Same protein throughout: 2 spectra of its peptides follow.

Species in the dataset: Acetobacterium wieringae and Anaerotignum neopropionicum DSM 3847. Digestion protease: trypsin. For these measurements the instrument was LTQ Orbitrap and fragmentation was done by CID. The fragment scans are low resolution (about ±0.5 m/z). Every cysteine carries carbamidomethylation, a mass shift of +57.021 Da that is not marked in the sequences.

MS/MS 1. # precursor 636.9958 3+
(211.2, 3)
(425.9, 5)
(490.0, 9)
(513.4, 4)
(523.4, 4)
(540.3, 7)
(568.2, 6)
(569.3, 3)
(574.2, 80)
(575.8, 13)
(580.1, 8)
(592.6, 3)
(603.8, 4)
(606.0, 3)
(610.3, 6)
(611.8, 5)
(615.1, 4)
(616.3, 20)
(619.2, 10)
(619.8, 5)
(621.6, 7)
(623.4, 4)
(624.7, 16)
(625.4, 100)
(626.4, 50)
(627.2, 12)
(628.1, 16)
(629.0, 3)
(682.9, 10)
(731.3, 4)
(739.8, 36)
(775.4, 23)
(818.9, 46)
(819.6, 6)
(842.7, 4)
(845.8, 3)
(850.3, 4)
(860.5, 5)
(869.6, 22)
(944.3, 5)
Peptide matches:
* GNTSANITATKPM(ox)TASTVK	almost certain, 99%
Explained peaks:
(211.2, 3) unassigned
(425.9, 5) y8 2+
(490.0, 9) y9 2+
(513.4, 4) unassigned
(523.4, 4) unassigned
(540.3, 7) y10 2+
(568.2, 6) unassigned
(569.3, 3) unassigned
(574.2, 80) y17-H2O 3+
(575.8, 13) y11 2+
(580.1, 8) unassigned
(592.6, 3) unassigned
(603.8, 4) unassigned
(606.0, 3) unassigned
(610.3, 6) unassigned
(611.8, 5) unassigned
(615.1, 4) unassigned
(616.3, 20) unassigned
(619.2, 10) unassigned
(619.8, 5) unassigned
(621.6, 7) unassigned
(623.4, 4) unassigned
(624.7, 16) unassigned
(625.4, 100) unassigned
(626.4, 50) unassigned
(627.2, 12) unassigned
(628.1, 16) unassigned
(629.0, 3) unassigned
(682.9, 10) y13 2+
(731.3, 4) unassigned
(739.8, 36) y14 2+
(775.4, 23) y15 2+
(818.9, 46) y16 2+
(819.6, 6) unassigned
(842.7, 4) unassigned
(845.8, 3) unassigned
(850.3, 4) y8
(860.5, 5) unassigned
(869.6, 22) y17 2+
(944.3, 5) unassigned

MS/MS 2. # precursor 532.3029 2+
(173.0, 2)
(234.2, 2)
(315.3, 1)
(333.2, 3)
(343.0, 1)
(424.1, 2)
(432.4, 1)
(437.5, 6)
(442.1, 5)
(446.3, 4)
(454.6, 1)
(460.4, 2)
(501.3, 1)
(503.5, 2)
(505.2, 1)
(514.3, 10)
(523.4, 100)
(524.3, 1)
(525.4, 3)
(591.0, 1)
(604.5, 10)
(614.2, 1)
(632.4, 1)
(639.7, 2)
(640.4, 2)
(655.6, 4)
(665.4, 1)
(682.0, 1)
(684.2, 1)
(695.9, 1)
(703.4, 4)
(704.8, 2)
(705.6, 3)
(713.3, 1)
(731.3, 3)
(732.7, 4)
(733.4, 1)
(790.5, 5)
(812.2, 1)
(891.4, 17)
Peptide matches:
* TATSVTAVVSK	almost certain, 99%
Explained peaks:
(173.0, 2) unassigned
(234.2, 2) unassigned
(315.3, 1) unassigned
(333.2, 3) unassigned
(343.0, 1) unassigned
(424.1, 2) unassigned
(432.4, 1) unassigned
(437.5, 6) unassigned
(442.1, 5) b5-H2O
(446.3, 4) y9 2+
(454.6, 1) unassigned
(460.4, 2) b5
(501.3, 1) unassigned
(503.5, 2) y5
(505.2, 1) unassigned
(514.3, 10) unassigned
(523.4, 100) parent-H2O 2+
(524.3, 1) unassigned
(525.4, 3) unassigned
(591.0, 1) unassigned
(604.5, 10) y6
(614.2, 1) unassigned
(632.4, 1) unassigned
(639.7, 2) unassigned
(640.4, 2) unassigned
(655.6, 4) unassigned
(665.4, 1) unassigned
(682.0, 1) unassigned
(684.2, 1) unassigned
(695.9, 1) unassigned
(703.4, 4) unassigned
(704.8, 2) unassigned
(705.6, 3) unassigned
(713.3, 1) unassigned
(731.3, 3) b8
(732.7, 4) unassigned
(733.4, 1) unassigned
(790.5, 5) y8
(812.2, 1) unassigned
(891.4, 17) y9

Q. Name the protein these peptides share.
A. MurNAc-LAA domain-containing protein (FXB42_04285, A0A5D0WT33, Acetobacterium wieringae).

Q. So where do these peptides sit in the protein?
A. TATSVTAVVSK (469-479), GNTSANITATKPMTASTVK (659-677).

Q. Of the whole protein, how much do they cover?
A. They cover 30 of 941 residues (3%).